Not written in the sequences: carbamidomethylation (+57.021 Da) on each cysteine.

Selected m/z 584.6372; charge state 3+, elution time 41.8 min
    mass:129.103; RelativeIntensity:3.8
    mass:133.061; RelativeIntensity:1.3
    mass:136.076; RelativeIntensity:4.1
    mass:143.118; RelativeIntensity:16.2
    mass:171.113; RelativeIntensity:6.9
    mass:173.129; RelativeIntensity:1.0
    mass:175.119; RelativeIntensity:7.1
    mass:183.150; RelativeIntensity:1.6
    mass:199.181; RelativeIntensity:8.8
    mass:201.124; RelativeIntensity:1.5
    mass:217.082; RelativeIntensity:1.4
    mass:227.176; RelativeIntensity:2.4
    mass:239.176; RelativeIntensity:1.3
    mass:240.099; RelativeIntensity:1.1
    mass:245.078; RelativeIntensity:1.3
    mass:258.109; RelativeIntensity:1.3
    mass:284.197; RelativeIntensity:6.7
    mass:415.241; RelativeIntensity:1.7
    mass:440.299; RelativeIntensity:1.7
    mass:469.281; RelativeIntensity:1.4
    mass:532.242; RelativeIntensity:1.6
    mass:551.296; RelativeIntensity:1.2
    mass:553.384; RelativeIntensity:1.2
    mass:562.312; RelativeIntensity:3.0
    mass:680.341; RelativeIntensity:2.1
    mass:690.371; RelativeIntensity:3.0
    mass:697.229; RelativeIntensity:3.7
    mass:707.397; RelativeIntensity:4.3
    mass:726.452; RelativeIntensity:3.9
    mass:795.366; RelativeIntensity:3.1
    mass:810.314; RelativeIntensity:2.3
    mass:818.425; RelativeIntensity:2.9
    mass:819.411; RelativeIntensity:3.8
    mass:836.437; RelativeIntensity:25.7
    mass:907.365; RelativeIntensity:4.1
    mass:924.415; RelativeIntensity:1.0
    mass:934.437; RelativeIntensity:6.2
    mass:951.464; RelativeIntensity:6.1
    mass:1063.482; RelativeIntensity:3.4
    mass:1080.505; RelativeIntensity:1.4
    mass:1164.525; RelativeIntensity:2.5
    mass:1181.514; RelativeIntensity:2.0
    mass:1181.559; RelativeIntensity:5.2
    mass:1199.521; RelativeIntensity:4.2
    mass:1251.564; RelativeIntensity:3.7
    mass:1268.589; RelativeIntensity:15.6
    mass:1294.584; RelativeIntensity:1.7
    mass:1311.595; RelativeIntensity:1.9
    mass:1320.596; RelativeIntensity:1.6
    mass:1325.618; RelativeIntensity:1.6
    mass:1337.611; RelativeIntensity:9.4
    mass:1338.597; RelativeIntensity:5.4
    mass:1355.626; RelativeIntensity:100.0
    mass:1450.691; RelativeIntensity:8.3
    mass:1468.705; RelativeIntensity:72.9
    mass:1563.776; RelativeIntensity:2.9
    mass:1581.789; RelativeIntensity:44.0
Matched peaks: -
Peptide call: none found
Neutral mass: 1750.890 Da

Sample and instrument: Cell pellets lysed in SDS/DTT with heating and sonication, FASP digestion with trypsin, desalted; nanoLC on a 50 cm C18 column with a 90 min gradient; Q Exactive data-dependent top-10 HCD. Conditions of this sample: organism: Treponema phagedenis; material: cell pellet. Protease for the digest: trypsin. Acquisition instrument: Q Exactive.